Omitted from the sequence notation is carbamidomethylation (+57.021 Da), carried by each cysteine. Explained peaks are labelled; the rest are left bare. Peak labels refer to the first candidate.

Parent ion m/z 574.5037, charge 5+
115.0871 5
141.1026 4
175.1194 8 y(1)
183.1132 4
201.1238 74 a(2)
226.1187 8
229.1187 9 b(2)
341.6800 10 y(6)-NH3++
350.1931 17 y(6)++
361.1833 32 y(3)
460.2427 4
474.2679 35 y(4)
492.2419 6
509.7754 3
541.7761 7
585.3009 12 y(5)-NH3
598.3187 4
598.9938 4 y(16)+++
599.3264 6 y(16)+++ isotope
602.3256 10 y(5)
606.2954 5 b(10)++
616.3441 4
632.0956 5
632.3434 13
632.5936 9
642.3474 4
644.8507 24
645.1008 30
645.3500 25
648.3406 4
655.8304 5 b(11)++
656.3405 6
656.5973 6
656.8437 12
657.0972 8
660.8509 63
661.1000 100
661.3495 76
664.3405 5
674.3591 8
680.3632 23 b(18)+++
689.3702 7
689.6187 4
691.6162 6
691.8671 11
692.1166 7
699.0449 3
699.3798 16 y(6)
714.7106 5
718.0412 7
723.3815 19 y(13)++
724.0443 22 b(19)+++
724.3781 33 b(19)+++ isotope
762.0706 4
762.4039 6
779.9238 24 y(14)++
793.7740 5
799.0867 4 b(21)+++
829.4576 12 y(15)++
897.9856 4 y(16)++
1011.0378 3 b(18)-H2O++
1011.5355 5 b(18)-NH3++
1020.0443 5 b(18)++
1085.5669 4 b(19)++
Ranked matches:
1. DLDM[Oxidation]EGRKIHVILARSTSMPQLGER	90%
Modifications: oxidation on M4; Calculated mass: 2867.4746 Da; Precursor mass error: +2.6 ppm; Intensity explained: 44%; Cleavages seen: 11 of 24; From protein: Phosphatidylcholine transfer protein (PCTP, Q9UKL6); Organism: Homo sapiens; Residues the ladder does not order: D1-L2, D3-I9, L13-S18, G23-E24

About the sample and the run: Species: Homo sapiens. The digestion used trypsin. Which fragmentation method? HCD.